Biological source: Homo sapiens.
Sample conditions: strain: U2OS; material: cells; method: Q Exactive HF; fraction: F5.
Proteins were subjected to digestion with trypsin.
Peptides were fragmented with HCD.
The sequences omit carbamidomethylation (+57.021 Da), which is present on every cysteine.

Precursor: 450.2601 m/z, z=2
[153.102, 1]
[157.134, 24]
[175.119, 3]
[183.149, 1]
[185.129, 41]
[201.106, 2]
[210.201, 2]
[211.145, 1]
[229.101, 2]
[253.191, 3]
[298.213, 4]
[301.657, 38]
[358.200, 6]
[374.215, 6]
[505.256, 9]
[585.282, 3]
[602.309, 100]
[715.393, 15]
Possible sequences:
#1 ALLPMAQR [firm, 99%]
PTMs: none | Formula: C39H70N12O10S | Calculated mass: 898.5059 Da | Precursor mass error: -0.2 ppm | Explained intensity: 98% | Backbone bonds with an ion: 5 of 7 | From protein: t-SNARE domain-containing protein 1 (TSNARE1, Q96NA8) | Protein positions: 366-373 | Precursor neutral mass: 898.506 Da
Labelled peaks:
[153.102, 1] (unknown)
[157.134, 24] (a(2))
[175.119, 3] (y(1))
[183.149, 1] (internal LP-28)
[185.129, 41] (b(2))
[201.106, 2] (internal PM-28)
[210.201, 2] (unknown)
[211.145, 1] (internal LP)
[229.101, 2] (internal PM)
[253.191, 3] (unknown)
[298.213, 4] (b(3))
[301.657, 38] (y(5)^2)
[358.200, 6] (y(6)^2)
[374.215, 6] (y(3))
[505.256, 9] (y(4))
[585.282, 3] (y(5)-17)
[602.309, 100] (y(5))
[715.393, 15] (y(6))